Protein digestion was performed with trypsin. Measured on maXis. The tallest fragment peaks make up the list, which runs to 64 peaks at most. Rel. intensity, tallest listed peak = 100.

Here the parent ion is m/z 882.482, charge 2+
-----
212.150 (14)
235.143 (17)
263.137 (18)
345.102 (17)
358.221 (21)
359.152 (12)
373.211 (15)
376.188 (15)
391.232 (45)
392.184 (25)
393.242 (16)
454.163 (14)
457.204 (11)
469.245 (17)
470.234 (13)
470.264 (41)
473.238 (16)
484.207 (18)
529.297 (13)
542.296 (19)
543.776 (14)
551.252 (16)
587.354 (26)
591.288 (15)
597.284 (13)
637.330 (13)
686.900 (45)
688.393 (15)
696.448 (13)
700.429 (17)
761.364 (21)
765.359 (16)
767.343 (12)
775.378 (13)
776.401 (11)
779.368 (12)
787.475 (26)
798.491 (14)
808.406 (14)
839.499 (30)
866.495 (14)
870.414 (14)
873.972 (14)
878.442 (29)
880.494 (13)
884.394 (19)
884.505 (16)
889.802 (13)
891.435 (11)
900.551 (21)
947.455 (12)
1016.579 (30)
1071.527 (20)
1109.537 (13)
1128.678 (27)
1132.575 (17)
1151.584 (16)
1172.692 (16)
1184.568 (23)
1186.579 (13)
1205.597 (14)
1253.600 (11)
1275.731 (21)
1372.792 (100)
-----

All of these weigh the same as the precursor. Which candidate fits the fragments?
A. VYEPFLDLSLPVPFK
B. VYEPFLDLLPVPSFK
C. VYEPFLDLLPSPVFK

Option A: VYEPFLDLSLPVPFK. b and y ion matches: 11 for A, 8 for B and 9 for C.

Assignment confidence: 99%
Ions assigned:
a2: 235.143
b2: 263.137
FLD internal: 376.188
y3: 391.232
b3: 392.184
PFLD internal: 473.238
y5: 587.354
y12++: 686.900
y6: 700.429
y7: 787.475
parent-NH3++: 873.972
y8: 900.551
y10: 1128.678
y11: 1275.731
y12: 1372.792